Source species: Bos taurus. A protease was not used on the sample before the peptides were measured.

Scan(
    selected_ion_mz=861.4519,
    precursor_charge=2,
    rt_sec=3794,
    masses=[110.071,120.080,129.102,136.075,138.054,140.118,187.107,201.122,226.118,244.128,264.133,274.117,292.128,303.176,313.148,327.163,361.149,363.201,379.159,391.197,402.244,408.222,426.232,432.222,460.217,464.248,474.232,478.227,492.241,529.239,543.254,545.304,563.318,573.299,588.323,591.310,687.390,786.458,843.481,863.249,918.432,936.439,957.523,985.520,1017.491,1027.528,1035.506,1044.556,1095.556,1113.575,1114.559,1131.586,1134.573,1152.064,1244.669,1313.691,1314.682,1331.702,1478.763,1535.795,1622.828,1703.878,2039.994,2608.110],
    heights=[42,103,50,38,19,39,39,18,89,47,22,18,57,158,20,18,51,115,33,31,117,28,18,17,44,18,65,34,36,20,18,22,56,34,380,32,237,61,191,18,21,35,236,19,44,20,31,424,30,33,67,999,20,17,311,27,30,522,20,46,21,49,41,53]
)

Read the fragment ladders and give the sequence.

Taking the precursor at m/z 861.4519 with its charge of 2+, we get a neutral mass of 1720.889 Da.

y-ion ladder, read starting at the C-terminus, from H2O plus a proton (19.018):
y2 303.176: +284.158 = a gap that fits Q + R (order open)
y3 402.244: +99.068 = V
y4 588.323: +186.079 = W
y5 687.390: +99.067 = V
y6 786.458: +99.068 = V
y7 843.481: +57.023 = G
y8 957.523: +114.042 = N
y9 1044.556: +87.033 = S
y10 1131.586: +87.030 = S
y11 1244.669: +113.083 = L/I
y12 1331.702: +87.033 = S
y13 1478.763: +147.061 = F
y14 1535.795: +57.032 = G
y15 1622.828: +87.033 = S
Mass difference, last y ion to MH+: 99.07 = V

From a start of one proton (1.007), the b ions read from the N-terminal end:
b2 187.107: +186.100 = a gap that fits S + V (order open)
b3 244.128: +57.021 = G
b4 391.197: +147.069 = F
b5 478.227: +87.030 = S
b6 591.310: +113.083 = L/I
b(n) 936.439: +345.129 = a stretch of undetermined residues
b(n) 1035.506: +99.067 = V
b(n) 1134.573: +99.067 = V

From these steps alone: VSGFSLSSNGVVWV[284.158 Da]. Read L as L or I.

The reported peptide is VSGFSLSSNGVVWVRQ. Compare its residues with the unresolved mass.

284.158 Da is RQ, whose residues add up to 284.160.
Total: 1720.890 Da calculated, 1720.889 Da from the precursor.

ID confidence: 99%
Annotation: 120.080 -> Imm-F; 187.107 -> b2; 201.122 -> int(SL); 226.118 -> b3-H2O; 244.128 -> b3; 274.117 -> int(SGF-H2O); 292.128 -> int(SGF); 303.176 -> y2; 363.201 -> a4; 379.159 -> int(SGFS); 391.197 -> b4; 402.244 -> y3; 460.217 -> b5-H2O; 478.227 -> b5; 563.318 -> a6; 573.299 -> b6-H2O; 588.323 -> y4; 591.310 -> b6; 687.390 -> y5; 786.458 -> y6; 843.481 -> y7; 918.432 -> b10-H2O; 936.439 -> b10; 957.523 -> y8; 1017.491 -> b11-H2O; 1027.528 -> y9-NH3; 1035.506 -> b11; 1044.556 -> y9; 1113.575 -> y10-H2O; 1114.559 -> y10-NH3; 1131.586 -> y10; 1134.573 -> b12; 1244.669 -> y11; 1313.691 -> y12-H2O; 1314.682 -> y12-NH3; 1331.702 -> y12; 1478.763 -> y13; 1535.795 -> y14; 1622.828 -> y15